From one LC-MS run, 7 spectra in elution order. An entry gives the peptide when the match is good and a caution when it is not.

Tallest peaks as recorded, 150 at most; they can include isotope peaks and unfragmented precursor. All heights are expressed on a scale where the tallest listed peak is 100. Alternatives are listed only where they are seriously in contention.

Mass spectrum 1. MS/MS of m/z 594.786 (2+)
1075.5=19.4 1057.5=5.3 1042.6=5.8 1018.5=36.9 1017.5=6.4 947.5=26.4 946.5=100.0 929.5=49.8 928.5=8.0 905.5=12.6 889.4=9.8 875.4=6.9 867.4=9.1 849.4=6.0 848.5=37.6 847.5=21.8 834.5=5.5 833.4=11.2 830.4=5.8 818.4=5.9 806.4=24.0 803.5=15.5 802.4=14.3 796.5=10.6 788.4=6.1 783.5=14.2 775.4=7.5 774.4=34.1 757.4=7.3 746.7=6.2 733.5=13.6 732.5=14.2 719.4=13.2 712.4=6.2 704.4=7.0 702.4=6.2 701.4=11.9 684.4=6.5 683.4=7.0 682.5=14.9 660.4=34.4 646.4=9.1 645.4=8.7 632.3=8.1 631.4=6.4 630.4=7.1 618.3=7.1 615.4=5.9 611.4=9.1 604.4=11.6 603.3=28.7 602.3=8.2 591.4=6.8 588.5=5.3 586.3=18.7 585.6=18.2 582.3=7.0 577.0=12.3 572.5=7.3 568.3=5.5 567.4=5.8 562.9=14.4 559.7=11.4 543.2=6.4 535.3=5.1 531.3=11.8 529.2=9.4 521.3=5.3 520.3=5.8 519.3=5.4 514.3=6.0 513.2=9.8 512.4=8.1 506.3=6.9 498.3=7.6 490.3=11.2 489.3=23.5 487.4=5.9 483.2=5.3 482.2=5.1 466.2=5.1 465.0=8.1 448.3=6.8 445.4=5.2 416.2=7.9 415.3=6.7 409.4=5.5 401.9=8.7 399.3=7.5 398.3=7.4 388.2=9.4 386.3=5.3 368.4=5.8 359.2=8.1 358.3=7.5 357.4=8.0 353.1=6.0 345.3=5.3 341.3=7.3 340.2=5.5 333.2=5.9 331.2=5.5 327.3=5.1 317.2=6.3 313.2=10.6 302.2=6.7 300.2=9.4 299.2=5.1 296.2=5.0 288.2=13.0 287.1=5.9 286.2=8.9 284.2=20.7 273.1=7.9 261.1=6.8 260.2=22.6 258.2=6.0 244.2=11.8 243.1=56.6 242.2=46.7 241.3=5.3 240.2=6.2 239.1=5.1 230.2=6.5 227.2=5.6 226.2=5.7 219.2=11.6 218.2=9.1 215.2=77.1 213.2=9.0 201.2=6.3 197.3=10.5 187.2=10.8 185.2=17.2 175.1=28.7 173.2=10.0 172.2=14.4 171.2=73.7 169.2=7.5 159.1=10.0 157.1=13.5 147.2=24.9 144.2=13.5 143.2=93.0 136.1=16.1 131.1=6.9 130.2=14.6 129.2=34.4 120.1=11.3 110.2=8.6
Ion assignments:
157.1 → y1-H2O
175.1 → y1
215.2 → a2
243.1 → b2
288.2 → y2
300.2 → b3
415.3 → b4
489.3 → y3-NH3
506.3 → y3
529.2 → b5
603.3 → y4
604.4 → y4 isotope
660.4 → y5
683.4 → b7
757.4 → y6-NH3
774.4 → y6
775.4 → y6 isotope
889.4 → y7
928.5 → y8-H2O
946.5 → y8
947.5 → y8 isotope
1057.5 → y9-H2O
1075.5 → y9
Interpretation: LEGDNGPW(+31.99)LR, probability 90%
PTMs: dioxidation on W8 | Matched intensity: 27% | From protein: Putative DNA-directed RNA polymerase beta' subunit (SPN3US_0035, G5DEC8)

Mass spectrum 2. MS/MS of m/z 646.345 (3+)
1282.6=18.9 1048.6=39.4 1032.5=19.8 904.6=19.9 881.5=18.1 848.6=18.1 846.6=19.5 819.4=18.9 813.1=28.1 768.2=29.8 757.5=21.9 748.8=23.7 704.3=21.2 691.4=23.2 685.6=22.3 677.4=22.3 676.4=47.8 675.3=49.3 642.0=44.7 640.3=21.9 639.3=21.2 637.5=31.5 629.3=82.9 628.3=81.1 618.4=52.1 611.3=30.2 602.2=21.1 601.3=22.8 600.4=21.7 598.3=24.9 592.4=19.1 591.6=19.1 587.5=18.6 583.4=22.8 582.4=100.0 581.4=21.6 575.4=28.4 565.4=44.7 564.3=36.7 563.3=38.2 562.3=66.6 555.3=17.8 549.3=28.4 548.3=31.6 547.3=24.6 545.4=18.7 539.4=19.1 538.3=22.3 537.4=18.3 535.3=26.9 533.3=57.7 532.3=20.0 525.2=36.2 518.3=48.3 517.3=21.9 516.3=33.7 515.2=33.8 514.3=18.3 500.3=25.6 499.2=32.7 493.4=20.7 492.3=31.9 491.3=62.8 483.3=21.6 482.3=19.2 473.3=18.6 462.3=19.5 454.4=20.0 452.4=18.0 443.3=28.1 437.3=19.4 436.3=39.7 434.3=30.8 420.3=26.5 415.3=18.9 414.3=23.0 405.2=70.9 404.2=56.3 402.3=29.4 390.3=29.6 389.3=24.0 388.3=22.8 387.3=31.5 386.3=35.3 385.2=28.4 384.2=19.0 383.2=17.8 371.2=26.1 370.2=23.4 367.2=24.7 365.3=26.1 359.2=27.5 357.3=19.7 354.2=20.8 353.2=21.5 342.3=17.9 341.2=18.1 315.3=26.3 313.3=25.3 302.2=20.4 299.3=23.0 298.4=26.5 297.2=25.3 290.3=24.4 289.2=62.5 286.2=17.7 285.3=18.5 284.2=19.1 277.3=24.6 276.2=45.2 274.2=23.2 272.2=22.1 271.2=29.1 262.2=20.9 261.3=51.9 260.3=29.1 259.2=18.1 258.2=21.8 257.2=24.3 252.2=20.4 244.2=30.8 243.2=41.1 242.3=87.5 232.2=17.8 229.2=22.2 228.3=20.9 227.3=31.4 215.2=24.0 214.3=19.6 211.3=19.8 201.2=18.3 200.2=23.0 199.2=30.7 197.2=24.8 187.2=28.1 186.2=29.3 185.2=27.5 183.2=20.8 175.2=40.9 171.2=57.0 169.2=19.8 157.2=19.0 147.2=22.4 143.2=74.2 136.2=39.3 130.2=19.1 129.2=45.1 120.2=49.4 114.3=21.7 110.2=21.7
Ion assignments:
120.2 → imm. F
143.2 → a2
171.2 → b2
175.2 → y1
214.3 → a3 or y2-H2O
232.2 → y2
242.3 → b3
313.3 → b4 or y3-H2O
370.2 → b5
402.3 → y4
525.2 → y10(2+)
538.3 → b7-H2O
587.5 → y5
598.3 → y11(2+)
642.0 → y12(2+)
757.5 → y7
813.1 → y16(2+)
848.6 → y17(2+)
904.6 → y8
1048.6 → y10
Interpretation: GLAAGADVSFGSFGLK(+57.02)AVGR, probability 65% or another sequence or form, probability 35%

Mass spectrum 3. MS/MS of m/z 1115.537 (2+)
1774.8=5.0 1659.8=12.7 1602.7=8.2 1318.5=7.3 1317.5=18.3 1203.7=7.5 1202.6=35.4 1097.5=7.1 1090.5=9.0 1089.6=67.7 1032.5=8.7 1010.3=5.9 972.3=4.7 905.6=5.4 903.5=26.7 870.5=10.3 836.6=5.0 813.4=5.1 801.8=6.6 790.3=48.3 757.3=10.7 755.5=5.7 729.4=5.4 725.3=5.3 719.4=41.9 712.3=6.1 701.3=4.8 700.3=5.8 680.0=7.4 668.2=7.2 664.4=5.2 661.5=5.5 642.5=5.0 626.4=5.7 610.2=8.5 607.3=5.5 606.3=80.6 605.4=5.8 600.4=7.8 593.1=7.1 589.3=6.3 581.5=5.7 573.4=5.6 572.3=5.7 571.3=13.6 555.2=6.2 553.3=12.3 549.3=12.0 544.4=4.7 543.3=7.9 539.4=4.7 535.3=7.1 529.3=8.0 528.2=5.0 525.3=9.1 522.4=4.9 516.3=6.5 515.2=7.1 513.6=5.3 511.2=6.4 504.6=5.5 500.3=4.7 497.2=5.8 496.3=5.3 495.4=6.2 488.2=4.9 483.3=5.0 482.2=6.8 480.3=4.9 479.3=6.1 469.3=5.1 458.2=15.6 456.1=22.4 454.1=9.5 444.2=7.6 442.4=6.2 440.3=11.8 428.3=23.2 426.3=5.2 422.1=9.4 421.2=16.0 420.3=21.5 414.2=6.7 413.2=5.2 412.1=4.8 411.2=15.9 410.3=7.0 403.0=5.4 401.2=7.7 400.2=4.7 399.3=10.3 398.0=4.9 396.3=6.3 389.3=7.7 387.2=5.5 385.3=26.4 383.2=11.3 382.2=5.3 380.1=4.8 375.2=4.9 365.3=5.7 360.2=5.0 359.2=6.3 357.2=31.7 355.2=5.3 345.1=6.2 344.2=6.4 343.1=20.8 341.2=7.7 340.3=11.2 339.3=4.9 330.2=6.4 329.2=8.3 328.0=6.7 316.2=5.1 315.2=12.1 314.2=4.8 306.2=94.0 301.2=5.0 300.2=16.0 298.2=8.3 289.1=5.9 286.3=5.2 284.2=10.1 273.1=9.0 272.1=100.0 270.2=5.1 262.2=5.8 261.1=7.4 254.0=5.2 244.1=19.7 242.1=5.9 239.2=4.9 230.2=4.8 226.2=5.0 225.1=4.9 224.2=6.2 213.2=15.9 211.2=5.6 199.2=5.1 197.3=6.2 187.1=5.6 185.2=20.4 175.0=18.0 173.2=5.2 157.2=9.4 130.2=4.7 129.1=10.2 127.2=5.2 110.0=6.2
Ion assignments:
157.2 → y1-H2O
175.0 → y1
244.1 → a3
272.1 → b3
289.1 → y2-NH3
306.2 → y2
357.2 → a4
385.3 → b4
421.2 → y3
428.3 → a5
456.1 → b5
543.3 → a6
549.3 → y4
553.3 → b6-H2O
571.3 → b6
572.3 → b6 isotope
589.3 → y5-NH3
600.4 → a7
606.3 → y5
607.3 → y5 isotope
610.2 → b7-H2O
719.4 → y6
725.3 → b8
790.3 → y7
903.5 → y8
1032.5 → y9
1089.6 → y10
1090.5 → y10 isotope
1202.6 → y11
1203.7 → y11 isotope
1602.7 → y15
1659.8 → y16
1774.8 → y17
Interpretation: GDVLADGPSTDLGELALGQN(+0.98)MR, probability 95% or GDVLADGPSTDLGELALGQ(+0.98)NMR, probability 5%
PTMs: deamidation on N20 | Matched intensity: 49%

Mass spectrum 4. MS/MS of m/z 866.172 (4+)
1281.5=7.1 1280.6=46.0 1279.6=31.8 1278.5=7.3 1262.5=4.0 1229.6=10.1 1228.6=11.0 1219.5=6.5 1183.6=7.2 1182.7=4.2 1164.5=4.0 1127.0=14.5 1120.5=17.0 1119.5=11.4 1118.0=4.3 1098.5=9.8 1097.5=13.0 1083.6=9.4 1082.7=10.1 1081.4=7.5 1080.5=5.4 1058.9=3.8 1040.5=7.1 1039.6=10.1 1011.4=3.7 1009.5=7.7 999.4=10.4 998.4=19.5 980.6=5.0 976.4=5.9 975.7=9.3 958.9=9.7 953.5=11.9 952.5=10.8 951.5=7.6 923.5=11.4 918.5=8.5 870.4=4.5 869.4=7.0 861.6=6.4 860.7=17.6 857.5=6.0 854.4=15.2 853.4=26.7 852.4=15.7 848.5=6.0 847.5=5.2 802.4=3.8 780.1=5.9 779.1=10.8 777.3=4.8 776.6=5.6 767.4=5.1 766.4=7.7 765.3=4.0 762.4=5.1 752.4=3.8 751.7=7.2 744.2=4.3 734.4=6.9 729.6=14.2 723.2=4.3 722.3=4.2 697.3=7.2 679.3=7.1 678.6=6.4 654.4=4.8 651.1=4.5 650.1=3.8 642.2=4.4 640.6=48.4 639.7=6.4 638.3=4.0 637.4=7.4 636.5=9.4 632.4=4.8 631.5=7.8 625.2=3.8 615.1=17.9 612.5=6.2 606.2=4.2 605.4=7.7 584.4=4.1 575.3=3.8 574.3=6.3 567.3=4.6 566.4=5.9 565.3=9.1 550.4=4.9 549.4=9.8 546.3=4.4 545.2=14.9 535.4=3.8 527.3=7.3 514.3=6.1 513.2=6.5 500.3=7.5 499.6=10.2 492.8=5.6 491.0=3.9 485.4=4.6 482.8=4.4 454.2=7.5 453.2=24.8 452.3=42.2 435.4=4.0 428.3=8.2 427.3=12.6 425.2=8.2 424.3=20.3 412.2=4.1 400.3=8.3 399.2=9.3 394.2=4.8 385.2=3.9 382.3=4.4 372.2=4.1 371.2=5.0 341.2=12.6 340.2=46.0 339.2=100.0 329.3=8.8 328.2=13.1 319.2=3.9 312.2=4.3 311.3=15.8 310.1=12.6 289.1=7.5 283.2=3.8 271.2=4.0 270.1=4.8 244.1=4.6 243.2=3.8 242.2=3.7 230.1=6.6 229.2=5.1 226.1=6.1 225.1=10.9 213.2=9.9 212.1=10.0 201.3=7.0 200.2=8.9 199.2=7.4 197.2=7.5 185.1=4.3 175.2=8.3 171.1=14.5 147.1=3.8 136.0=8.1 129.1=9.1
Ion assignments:
136.0 → imm. Y
175.2 → y1
185.1 → a2
371.2 → a3
399.2 → b3
424.3 → y7(2+)
527.3 → b4
549.4 → b9(2+)
605.4 → y5
615.1 → y10(2+)
642.2 → b5
729.6 → y12(2+)
734.4 → y6
779.1 → y13(2+)
847.5 → y7
852.4 → b7-NH3
860.7 → y14(2+)
869.4 → b7
870.4 → b7 isotope
918.5 → y15(2+)
953.5 → b17(2+) or b25(3+)
975.7 → y16(2+)
998.4 → b8
999.4 → b8 isotope
1039.6 → y18(2+)
1097.5 → b9
1098.5 → b9 isotope
1127.0 → y20(2+)
1228.6 → y10
1229.6 → y10 isotope
1279.6 → b11-H2O
1280.6 → b11-NH3
1281.5 → b11-NH3 isotope
Interpretation: (+26.02)-EGWQDKVEVLSSGADDYVTKPFHIEEVMAR, probability 75% or another sequence or form, probability 25%

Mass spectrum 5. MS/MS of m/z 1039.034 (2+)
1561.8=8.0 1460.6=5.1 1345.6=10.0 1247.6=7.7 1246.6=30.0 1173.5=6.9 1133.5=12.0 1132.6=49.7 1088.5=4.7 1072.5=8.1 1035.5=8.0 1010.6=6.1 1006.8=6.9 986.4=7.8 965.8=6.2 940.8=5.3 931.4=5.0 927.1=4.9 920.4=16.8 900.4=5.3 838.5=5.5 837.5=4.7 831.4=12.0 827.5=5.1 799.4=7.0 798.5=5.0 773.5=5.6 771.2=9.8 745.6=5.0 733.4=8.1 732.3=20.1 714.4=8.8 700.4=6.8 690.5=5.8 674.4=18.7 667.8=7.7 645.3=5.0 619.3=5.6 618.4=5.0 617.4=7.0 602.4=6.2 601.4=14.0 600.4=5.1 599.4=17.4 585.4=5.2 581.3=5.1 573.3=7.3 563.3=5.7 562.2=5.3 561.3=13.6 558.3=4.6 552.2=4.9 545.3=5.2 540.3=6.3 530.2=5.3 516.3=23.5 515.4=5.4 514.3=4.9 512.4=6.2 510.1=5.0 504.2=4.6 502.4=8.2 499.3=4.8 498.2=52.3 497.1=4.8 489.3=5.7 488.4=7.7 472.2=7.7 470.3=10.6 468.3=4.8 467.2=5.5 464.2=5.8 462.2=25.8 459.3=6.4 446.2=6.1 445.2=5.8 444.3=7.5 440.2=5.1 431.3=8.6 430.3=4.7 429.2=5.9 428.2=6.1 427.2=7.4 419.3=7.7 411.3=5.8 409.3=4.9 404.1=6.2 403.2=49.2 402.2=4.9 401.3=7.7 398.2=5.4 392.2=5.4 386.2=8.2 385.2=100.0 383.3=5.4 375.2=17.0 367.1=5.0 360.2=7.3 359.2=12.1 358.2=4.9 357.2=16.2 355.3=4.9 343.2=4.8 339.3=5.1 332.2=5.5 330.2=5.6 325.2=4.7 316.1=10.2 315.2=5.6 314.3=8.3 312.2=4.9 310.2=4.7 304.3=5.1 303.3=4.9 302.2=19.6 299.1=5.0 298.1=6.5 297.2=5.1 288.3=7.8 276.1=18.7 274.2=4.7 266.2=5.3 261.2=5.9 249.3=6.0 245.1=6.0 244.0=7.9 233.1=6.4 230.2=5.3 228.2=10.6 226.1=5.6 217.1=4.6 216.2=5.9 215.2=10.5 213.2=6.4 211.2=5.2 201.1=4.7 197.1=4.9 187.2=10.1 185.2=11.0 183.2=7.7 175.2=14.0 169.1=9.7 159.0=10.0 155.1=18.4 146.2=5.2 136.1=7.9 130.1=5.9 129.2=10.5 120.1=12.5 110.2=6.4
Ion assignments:
120.1 → imm. F
155.1 → b2
175.2 → y1
274.2 → a3
276.1 → y2
302.2 → b3
375.2 → a4
385.2 → b4-H2O
386.2 → b4-H2O isotope
403.2 → b4
404.1 → b4 isotope
444.3 → y4-H2O
462.2 → y4
498.2 → b5-H2O
499.3 → b5-H2O isotope
516.3 → b5
561.3 → y5
562.2 → y5 isotope
599.4 → b6-H2O
600.4 → b6-H2O isotope
617.4 → b6
674.4 → y6
714.4 → b7-H2O
732.3 → b7
733.4 → b7 isotope
773.5 → y7
831.4 → b8
920.4 → y8
1035.5 → y9
1132.6 → y10
1133.5 → y10 isotope
1246.6 → y11
1247.6 → y11 isotope
1345.6 → y12
1460.6 → y13
1561.8 → y14
Interpretation: (+26.02)-AGFTITDVNPDFVIVGETR, probability 90%
PTMs: an acetaldehyde adduct on the N-terminus | Matched intensity: 47%

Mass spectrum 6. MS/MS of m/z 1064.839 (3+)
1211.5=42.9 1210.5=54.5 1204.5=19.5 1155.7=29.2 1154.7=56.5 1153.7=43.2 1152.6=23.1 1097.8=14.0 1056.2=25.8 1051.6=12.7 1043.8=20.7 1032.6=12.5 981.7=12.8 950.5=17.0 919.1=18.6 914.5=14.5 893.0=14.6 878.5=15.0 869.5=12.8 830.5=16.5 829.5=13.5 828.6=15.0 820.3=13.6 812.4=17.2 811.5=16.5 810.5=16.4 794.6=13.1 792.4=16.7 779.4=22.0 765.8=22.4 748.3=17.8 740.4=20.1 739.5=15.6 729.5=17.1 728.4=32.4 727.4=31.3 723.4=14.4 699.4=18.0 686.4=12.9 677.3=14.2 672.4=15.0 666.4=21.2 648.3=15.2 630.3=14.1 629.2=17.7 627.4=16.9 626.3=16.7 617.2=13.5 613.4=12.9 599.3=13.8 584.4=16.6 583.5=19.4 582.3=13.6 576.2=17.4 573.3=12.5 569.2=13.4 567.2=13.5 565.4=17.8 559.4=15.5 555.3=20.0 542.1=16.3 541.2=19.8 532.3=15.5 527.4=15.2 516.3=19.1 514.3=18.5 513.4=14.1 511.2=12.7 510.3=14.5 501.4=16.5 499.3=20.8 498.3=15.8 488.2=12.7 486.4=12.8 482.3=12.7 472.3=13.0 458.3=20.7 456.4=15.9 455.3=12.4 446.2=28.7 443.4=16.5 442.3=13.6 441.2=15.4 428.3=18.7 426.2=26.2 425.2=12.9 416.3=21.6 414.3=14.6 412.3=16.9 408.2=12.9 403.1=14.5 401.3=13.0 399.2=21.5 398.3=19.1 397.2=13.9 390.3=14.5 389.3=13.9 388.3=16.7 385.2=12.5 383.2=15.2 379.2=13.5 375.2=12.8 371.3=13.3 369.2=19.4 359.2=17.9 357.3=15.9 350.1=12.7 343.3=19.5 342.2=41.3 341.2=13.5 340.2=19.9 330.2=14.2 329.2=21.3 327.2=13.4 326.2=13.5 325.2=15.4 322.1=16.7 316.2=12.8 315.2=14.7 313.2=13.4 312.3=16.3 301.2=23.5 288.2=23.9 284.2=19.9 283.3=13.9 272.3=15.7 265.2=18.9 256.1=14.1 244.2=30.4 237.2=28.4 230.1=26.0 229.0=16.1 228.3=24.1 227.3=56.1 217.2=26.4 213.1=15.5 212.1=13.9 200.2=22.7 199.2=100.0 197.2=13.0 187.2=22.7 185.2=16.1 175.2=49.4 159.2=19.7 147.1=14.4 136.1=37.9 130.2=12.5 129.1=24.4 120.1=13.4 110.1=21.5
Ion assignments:
110.1 → imm. H
120.1 → imm. F
136.1 → imm. Y
175.2 → y1
199.2 → a2
227.3 → b2
342.2 → b3
443.4 → b4
576.2 → y5
686.4 → b7
919.1 → y15(2+)
950.5 → y8
1153.7 → y19(2+)
1210.5 → y10
1211.5 → y10 isotope
Interpretation: ILDTGEGVTLNEIDNLHFPYMNETQGDR with an M+1 precursor, probability 60% or another sequence or form, probability 40%

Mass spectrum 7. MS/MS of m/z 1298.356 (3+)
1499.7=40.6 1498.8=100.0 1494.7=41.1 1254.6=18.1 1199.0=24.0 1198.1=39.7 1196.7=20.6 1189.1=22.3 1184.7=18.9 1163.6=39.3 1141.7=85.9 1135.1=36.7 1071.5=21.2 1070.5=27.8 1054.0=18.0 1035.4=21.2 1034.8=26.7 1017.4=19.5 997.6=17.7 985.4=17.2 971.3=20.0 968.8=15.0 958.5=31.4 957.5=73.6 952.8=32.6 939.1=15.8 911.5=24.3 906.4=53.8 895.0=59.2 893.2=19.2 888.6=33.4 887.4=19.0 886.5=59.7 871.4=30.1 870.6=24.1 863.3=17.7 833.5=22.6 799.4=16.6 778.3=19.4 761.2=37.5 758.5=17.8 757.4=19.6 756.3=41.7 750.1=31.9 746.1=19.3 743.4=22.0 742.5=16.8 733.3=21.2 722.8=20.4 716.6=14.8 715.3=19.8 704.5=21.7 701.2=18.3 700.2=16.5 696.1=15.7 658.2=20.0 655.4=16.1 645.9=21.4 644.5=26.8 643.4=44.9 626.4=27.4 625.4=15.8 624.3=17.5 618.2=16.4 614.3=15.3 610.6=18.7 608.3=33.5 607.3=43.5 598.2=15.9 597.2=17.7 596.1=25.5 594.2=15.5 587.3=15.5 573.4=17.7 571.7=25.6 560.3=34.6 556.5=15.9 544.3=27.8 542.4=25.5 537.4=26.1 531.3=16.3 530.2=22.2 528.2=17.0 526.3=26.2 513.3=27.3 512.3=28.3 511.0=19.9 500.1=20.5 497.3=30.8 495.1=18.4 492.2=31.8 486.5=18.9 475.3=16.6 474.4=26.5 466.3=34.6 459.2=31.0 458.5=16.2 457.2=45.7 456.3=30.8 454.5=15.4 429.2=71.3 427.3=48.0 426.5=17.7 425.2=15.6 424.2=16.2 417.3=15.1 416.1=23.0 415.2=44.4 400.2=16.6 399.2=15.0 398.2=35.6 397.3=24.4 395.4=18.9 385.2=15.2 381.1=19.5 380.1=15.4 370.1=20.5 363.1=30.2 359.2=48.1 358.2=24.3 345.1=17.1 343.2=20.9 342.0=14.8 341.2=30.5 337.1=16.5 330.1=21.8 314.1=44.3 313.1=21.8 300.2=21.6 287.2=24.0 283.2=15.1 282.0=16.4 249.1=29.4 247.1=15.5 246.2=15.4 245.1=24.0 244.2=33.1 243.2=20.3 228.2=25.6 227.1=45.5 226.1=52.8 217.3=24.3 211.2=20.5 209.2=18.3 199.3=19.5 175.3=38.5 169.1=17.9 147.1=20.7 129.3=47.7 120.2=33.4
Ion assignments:
120.2 → imm. F
175.3 → y1
249.1 → b2
363.1 → b3
459.2 → y5
492.2 → b4
587.3 → y6
607.3 → b5
750.1 → y15(2+)
778.3 → b7
886.5 → y9
887.4 → y9 isotope
906.4 → b8
957.5 → y10
958.5 → y10 isotope
1035.4 → y20(2+) or b19(2+)
1070.5 → y11
1071.5 → y11 isotope
1135.1 → y33(3+)
1141.7 → y12
1198.1 → b22(2+)
1254.6 → y13
1494.7 → y29(2+)
1498.8 → y15
1499.7 → y15 isotope
Interpretation: FTNEN(+0.98)GNKPPVSLIVGREDNLVPFIAIAGEIQGVGAR, probability 80% or another sequence or form, probability 20%

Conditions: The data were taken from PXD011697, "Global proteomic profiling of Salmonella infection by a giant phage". The origin of the sample is Salmonella phage SPN3US. Sample details: material: cells; medium: M9CA medium with glucose. Digestion was done with trypsin. Instrument used: Orbitrap Fusion Lumos. Fragments were measured at unit resolution, so match them within 0.5 m/z.